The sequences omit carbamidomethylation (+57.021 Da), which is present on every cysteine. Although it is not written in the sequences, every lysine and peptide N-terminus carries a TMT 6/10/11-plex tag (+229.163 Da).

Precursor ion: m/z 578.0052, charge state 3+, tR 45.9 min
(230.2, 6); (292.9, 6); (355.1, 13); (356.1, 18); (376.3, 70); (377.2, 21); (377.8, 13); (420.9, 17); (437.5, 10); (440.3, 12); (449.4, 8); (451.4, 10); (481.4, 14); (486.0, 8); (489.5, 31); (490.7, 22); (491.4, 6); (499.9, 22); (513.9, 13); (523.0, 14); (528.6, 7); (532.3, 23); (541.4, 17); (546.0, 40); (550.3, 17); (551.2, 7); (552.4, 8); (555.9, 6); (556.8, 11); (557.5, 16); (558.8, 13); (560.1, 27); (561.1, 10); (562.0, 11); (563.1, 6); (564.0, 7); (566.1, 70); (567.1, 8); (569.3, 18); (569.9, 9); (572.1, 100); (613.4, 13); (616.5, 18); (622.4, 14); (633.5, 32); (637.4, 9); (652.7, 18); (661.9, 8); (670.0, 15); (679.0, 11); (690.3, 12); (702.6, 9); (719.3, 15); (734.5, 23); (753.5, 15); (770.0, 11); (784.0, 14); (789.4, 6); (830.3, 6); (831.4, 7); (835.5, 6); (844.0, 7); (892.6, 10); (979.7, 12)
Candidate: SLSVHSGTTGSLK
Assignment confidence: 99%
Calculated monoisotopic mass: 1730.9932 Da
Mass error: +0.3 ppm
Cleavages seen: 8 of 12
From protein: Serine/threonine/tyrosine-interacting protein (STYX, Q8WUJ0)
Protein positions: 191-203
Order not fixed by the main ion series: S1-V4, G10-S11
Ion assignments:
(230.2, 6) n/a; (292.9, 6) n/a; (355.1, 13) n/a; (356.1, 18) n/a; (376.3, 70) y1; (377.2, 21) y1 M+1; (377.8, 13) n/a; (420.9, 17) b6(2+); (437.5, 10) n/a; (440.3, 12) b7-18(2+); (449.4, 8) b7(2+); (451.4, 10) n/a; (481.4, 14) n/a; (486.0, 8) n/a; (489.5, 31) y2; (490.7, 22) n/a; (491.4, 6) n/a; (499.9, 22) b8(2+); (513.9, 13) n/a; (523.0, 14) n/a; (528.6, 7) n/a; (532.3, 23) n/a; (541.4, 17) b9-18(2+); (546.0, 40) n/a; (550.3, 17) n/a; (551.2, 7) n/a; (552.4, 8) n/a; (555.9, 6) n/a; (556.8, 11) n/a; (557.5, 16) n/a; (558.8, 13) y9(2+); (560.1, 27) n/a; (561.1, 10) n/a; (562.0, 11) n/a; (563.1, 6) n/a; (564.0, 7) n/a; (566.1, 70) n/a; (567.1, 8) n/a; (569.3, 18) n/a; (569.9, 9) b10-18(2+); (572.1, 100) precursor-18(3+); (613.4, 13) b11-18(2+); (616.5, 18) b4; (622.4, 14) b11(2+); (633.5, 32) y4; (637.4, 9) n/a; (652.7, 18) n/a; (661.9, 8) n/a; (670.0, 15) b12-18(2+); (679.0, 11) b12(2+); (690.3, 12) n/a; (702.6, 9) n/a; (719.3, 15) n/a; (734.5, 23) y5; (753.5, 15) b5; (770.0, 11) n/a; (784.0, 14) n/a; (789.4, 6) n/a; (830.3, 6) n/a; (831.4, 7) n/a; (835.5, 6) y6; (844.0, 7) n/a; (892.6, 10) y7; (979.7, 12) y8

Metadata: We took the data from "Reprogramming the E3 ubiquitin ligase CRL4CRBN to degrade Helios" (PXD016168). The sample derives from Homo sapiens. The sample: run type: fraction series; strain: Jurkat; material: cells; health: T-cell acute lymphoblastic leukemia cell line; time: 4 hours; tmt channels: vehicle (DMSO) x3, ALV1 1 µM, ALV2 1 µM; fraction: 18. Enzyme used for proteolysis: trypsin. Instrument used: Orbitrap Fusion Lumos. Fragmentation used: CID. Fragment m/z values are accurate only to about 0.5.